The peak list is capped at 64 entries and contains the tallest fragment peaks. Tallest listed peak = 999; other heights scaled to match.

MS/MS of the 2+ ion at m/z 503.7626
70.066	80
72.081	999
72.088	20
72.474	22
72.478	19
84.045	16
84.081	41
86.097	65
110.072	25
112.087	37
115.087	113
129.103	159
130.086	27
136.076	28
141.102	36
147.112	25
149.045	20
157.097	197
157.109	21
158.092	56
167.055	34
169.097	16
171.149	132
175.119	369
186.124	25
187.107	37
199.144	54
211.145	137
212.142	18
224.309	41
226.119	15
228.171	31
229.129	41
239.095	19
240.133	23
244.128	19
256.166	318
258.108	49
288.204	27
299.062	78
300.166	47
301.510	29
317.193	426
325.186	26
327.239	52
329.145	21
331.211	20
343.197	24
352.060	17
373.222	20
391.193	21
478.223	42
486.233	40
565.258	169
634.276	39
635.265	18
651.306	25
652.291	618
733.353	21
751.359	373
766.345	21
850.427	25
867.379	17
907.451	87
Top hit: VGVVSSSSER (firm, 99%)
PTMs: none
Calculated mass: 1005.5091 Da
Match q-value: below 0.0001
Measured neutral mass: 1005.511 Da
Annotation: 175.119 is y_1 +R, 391.193 is y_3 +SE, 478.223 is y_4 +S, 565.258 is y_5 +S, 652.291 is y_6 +S, 751.359 is y_7 +V, 850.427 is y_8 +V, 907.451 is y_9 +G, 157.097 is b_2 +VG, 256.166 is b_3 +V, 157.109 is y_1-H2O, 158.092 is y_1-NH3, 634.276 is y_6-H2O, 635.265 is y_6-NH3, 733.353 is y_7-H2O, 129.103 is a_2, 228.171 is a_3, 169.097 is int. VS-H2O, 171.149 is int. VV-CO, 187.107 is int. VS, 199.144 is int. VV, 343.197 is int. GVVS, 72.081 is imm. V, 84.045 is imm. E-H2O, 112.087 is imm. R-NH3

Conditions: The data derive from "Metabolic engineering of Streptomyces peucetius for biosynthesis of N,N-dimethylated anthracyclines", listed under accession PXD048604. Organism: Streptomyces peucetius subsp. caesius. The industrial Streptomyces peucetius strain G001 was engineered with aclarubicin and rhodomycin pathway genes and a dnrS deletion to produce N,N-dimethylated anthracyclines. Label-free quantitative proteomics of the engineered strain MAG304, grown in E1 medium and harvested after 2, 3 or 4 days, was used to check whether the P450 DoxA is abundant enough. Protein cleavage by trypsin. Note that the data were acquired on Q Exactive HF with HCD fragmentation.